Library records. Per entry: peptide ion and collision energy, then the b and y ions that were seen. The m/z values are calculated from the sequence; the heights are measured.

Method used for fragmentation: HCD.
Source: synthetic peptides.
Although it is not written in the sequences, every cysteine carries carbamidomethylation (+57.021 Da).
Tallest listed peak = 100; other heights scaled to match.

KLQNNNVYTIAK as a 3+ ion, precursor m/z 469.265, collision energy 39
147.113 [45%] "y1", 218.150 [100%] "y2", 242.186 [17%] "b2"
299.669 [1%] "b5(2+)", 331.234 [32%] "y3", 356.690 [3%] "b6(2+)"
370.245 [25%] "b3", 406.225 [1%] "b7(2+)", 432.282 [49%] "y4"
484.288 [10%] "b4", 595.345 [55%] "y5", 598.331 [16%] "b5"
694.413 [6%] "y6", 712.374 [24%] "b6", 811.442 [1%] "b7"

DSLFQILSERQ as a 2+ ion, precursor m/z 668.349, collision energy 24
147.076 [15%] "y1", 203.066 [7%] "b2", 303.178 [19%] "y2"
316.150 [39%] "b3", 432.220 [21%] "y3", 437.243 [5%] "y7(2+)"
463.219 [31%] "b4", 510.777 [24%] "y8(2+)", 519.252 [96%] "y4"
567.319 [12%] "y9(2+)", 591.277 [26%] "b5", 595.314 [10%] "b10(2+)"
632.336 [100%] "y5", 704.361 [37%] "b6", 745.420 [66%] "y6"
817.445 [22%] "b7", 873.479 [63%] "y7", 904.477 [4%] "b8"
1020.547 [31%] "y8", 1033.520 [1%] "b9", 1133.631 [2%] "y9"
1189.621 [9%] "b10"

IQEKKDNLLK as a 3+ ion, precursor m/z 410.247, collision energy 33
147.113 [100%] "y1", 187.144 [4%] "y3(2+)", 242.150 [19%] "b2"
244.166 [2%] "y4(2+)", 260.197 [39%] "y2", 365.727 [2%] "y6(2+)"
371.193 [2%] "b3", 371.708 [1%] "b6(2+)", 373.281 [7%] "y3"
428.730 [3%] "b7(2+)", 429.774 [13%] "y7(2+)", 487.324 [17%] "y4"
494.295 [7%] "y8(2+)", 541.814 [5%] "b9(2+)", 558.325 [7%] "y9(2+)"
602.351 [29%] "y5", 730.446 [32%] "y6", 742.409 [2%] "b6"
856.452 [5%] "b7", 858.541 [14%] "y7", 969.536 [5%] "b8"
987.583 [3%] "y8"

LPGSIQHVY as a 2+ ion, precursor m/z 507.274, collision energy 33
182.081 [10%] "y1", 211.144 [7%] "b2", 268.166 [1%] "b3"
281.150 [9%] "y2", 355.198 [3%] "b4", 367.203 [16%] "b7(2+)"
416.737 [3%] "b8(2+)", 418.208 [16%] "y3", 450.732 [100%] "y8(2+)"
468.282 [1%] "b5", 546.267 [5%] "y4", 596.340 [8%] "b6"
659.351 [4%] "y5", 733.399 [15%] "b7", 746.383 [8%] "y6"
803.405 [32%] "y7", 900.457 [21%] "y8"

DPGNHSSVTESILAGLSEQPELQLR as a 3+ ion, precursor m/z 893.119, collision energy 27
175.119 [7%] "y1", 288.203 [7%] "y2", 378.224 [4%] "y6(2+)"
416.262 [13%] "y3", 512.720 [4%] "b10(2+)", 529.346 [6%] "y4"
556.236 [19%] "b11(2+)", 606.833 [1%] "y10(2+)", 612.778 [25%] "b12(2+)"
658.388 [1%] "y5", 669.320 [36%] "b13(2+)", 670.862 [1%] "y12(2+)"
704.839 [19%] "b14(2+)", 727.404 [4%] "y13(2+)", 733.350 [42%] "b15(2+)"
755.441 [100%] "y6", 789.892 [10%] "b16(2+)", 794.343 [7%] "b8"
833.408 [6%] "b17(2+)", 883.500 [36%] "y7", 897.929 [1%] "b18(2+)"
961.958 [7%] "b19(2+)", 1012.542 [37%] "y8", 1024.433 [4%] "b10"
1099.574 [61%] "y9", 1111.465 [13%] "b11", 1212.658 [10%] "y10"
1224.549 [16%] "b12", 1269.680 [45%] "y11", 1337.633 [15%] "b13"
1340.717 [19%] "y12", 1408.670 [12%] "b14", 1453.801 [6%] "y13"
1465.692 [9%] "b15", 1578.776 [1%] "b16"

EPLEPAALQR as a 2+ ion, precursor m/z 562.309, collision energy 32
175.119 [3%] "y1", 227.103 [2%] "b2", 303.178 [3%] "y2"
328.198 [15%] "y6(2+)", 340.187 [4%] "b3", 416.262 [5%] "y3"
469.229 [2%] "b4", 487.299 [7%] "y4", 497.788 [2%] "y9(2+)"
558.336 [6%] "y5", 655.389 [100%] "y6", 784.431 [11%] "y7"
897.515 [8%] "y8"

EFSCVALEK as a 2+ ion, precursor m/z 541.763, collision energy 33
147.113 [31%] "y1", 276.155 [38%] "y2", 277.118 [11%] "b2"
360.191 [11%] "y6(2+)", 389.239 [40%] "y3", 403.707 [12%] "y7(2+)"
460.277 [99%] "y4", 477.242 [2%] "y8(2+)", 559.345 [72%] "y5"
719.376 [41%] "y6", 806.408 [100%] "y7", 953.476 [4%] "y8"

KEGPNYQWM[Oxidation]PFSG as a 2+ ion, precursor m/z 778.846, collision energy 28
163.071 [5%] "y2", 258.145 [2%] "b2", 310.140 [9%] "y3"
407.193 [100%] "y4", 502.235 [5%] "b8(2+)", 526.262 [5%] "b5"
554.228 [9%] "y5", 575.753 [19%] "b9(2+)", 624.279 [6%] "b10(2+)"
689.325 [14%] "b6", 697.814 [4%] "b11(2+)", 740.307 [2%] "y6"
741.330 [5%] "b12(2+)", 817.384 [13%] "b7", 868.366 [1%] "y7"
1003.463 [16%] "b8", 1150.499 [64%] "b9"

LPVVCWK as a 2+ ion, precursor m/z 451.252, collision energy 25
211.144 [7%] "b2", 310.213 [1%] "b3", 333.192 [2%] "y2"
394.710 [100%] "y6(2+)", 493.223 [5%] "y3", 592.291 [16%] "y4"
691.360 [21%] "y5", 788.412 [21%] "y6"

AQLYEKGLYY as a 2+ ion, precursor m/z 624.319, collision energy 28
182.081 [96%] "y1", 200.103 [100%] "b2", 313.187 [24%] "b3"
345.145 [30%] "y2", 476.250 [6%] "b4", 524.771 [7%] "y8(2+)"
605.293 [4%] "b5", 643.345 [17%] "y5", 772.388 [27%] "y6"
790.409 [8%] "b7", 903.493 [33%] "b8", 935.451 [55%] "y7"
1048.535 [75%] "y8", 1066.557 [29%] "b9"

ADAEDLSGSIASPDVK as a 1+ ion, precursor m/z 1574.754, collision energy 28
246.181 [14%] "y2", 458.261 [80%] "y4", 502.178 [10%] "b5"
545.293 [89%] "y5", 615.262 [20%] "b6", 616.330 [100%] "y6"
702.294 [14%] "b7", 729.414 [21%] "y7", 816.446 [14%] "y8"
846.348 [39%] "b9", 873.468 [46%] "y9", 959.432 [20%] "b10"
960.500 [32%] "y10", 1030.469 [30%] "b11", 1073.584 [62%] "y11"
1117.501 [38%] "b12", 1188.611 [14%] "y12", 1329.580 [27%] "b14"
1388.690 [52%] "y14", 1428.649 [18%] "b15"

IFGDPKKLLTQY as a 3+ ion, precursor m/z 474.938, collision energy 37
182.081 [100%] "y1", 261.160 [68%] "b2", 310.140 [17%] "y2"
318.181 [23%] "b3", 411.187 [10%] "y3", 433.208 [25%] "b4"
447.276 [3%] "y7(2+)", 450.271 [2%] "b8(2+)", 495.803 [46%] "y8(2+)"
581.827 [5%] "y10(2+)", 621.366 [4%] "b11(2+)", 655.361 [14%] "y11(2+)"
765.451 [19%] "y6", 786.451 [16%] "b7", 893.545 [19%] "y7"
899.535 [19%] "b8", 990.598 [11%] "y8"

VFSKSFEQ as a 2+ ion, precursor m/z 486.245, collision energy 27
147.076 [17%] "y1", 247.144 [22%] "b2", 413.211 [4%] "b7(2+)"
436.711 [4%] "y7(2+)", 510.219 [2%] "y4", 638.314 [6%] "y5"
696.372 [2%] "b6", 725.346 [100%] "y6", 825.414 [13%] "b7"
872.415 [39%] "y7"